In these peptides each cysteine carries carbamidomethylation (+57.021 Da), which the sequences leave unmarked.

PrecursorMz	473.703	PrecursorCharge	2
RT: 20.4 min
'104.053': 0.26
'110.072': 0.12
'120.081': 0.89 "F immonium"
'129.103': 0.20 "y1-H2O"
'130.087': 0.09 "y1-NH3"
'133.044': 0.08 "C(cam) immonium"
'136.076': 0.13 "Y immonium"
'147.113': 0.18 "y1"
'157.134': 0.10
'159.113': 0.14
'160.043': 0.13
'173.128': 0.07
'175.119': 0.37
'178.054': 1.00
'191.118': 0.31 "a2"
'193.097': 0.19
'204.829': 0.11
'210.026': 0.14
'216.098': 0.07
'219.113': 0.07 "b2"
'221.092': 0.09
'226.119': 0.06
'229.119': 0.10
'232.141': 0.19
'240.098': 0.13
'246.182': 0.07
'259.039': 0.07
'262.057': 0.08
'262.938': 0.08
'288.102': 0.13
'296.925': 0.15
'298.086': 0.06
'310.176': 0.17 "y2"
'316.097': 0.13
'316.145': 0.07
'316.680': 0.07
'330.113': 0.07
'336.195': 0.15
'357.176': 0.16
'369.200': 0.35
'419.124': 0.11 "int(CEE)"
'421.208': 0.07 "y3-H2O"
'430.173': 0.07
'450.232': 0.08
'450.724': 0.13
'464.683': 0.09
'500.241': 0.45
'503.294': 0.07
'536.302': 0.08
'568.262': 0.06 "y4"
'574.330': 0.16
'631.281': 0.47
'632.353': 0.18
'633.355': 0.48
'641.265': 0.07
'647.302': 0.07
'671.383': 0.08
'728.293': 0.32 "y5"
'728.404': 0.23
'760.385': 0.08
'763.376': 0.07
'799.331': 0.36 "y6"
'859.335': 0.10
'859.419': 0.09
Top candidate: FACEEYK
Confidence: very high, 99%
Also possible: none found
Explained intensity: 28%
Backbone bonds with an ion: 5 of 6
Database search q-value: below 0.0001
Source protein: Histone-lysine N-methyltransferase SETD2 (SETD2, Q9BYW2)
Position in protein: 847-853
Taxon: Homo sapiens
Measured neutral mass: 945.391 Da

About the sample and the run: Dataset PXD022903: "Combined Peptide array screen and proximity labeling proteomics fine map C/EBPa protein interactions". Source species: Homo sapiens. Experimental condition: strain: NB4; material: cells; extract: neutravidin pulldown of biotinylated proteins; method: BioID, label-free DDA, Q Exactive HF-X. Digestion enzyme: trypsin. Fragmentation | HCD.